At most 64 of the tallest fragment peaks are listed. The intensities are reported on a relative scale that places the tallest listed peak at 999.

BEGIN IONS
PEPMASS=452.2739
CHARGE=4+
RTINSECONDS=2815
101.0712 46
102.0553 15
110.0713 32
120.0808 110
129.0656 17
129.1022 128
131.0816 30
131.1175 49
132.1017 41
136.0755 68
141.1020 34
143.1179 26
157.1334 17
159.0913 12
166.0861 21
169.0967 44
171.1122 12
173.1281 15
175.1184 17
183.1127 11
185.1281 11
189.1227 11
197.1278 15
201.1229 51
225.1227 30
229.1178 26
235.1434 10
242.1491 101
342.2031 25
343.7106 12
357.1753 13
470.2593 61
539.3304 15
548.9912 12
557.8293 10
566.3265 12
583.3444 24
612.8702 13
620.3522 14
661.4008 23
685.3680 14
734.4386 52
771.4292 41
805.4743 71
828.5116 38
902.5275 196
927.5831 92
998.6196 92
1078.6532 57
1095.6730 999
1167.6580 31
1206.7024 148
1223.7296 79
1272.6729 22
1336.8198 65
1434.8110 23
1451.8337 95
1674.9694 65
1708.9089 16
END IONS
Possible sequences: {"LQLDIQPAVGRALKAGR": "99%"}
Elemental formula: C79H140N26O22
Monoisotopic mass: 1805.0636 Da
Matched intensity: 67%
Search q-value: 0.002
Source protein: Acylcarnitine hydrolase (Ces2c, Q91WG0)
Observed mass: 1805.066 Da
Order not shown by the fragments: L1-Q2, G10-G16
Peak labels: y11 1095.67, y12-NH3 1206.70, b2 242.15, y14 1451.83, y9 927.58, y10 998.62, y12 1223.73, y16-H2O 1674.97, y13 1336.82, b4 470.26, y11-NH3 1078.65, internal LD-CO 201.12, imm Q 101.07, internal PA 169.10, y8 828.51, internal PA-CO 141.10, b2-NH3 225.12, internal AV-CO 143.12, internal LD 229.12, internal LDI 342.20, b5 583.34, y14-NH3 1434.81, internal AL-CO 157.13, internal AG 129.07, y1 175.12, internal QLD 357.18, internal AV 171.11, internal AL 185.13

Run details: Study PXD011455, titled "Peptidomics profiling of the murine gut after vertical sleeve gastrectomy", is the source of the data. The sample under study is from Mus musculus. The study asks whether raised plasma GLP-1 and PYY after bariatric surgery come from changes in gut hormone production. Peptides were profiled in stomach, intestinal regions and pancreas of mice after vertical sleeve gastrectomy or sham surgery. Recorded for this sample: extract: 80% acetonitrile supernatant, HLB solid phase extraction, reduced and alkylated peptides. Enzyme: none (no digestion step). The peptides were measured on Q Exactive.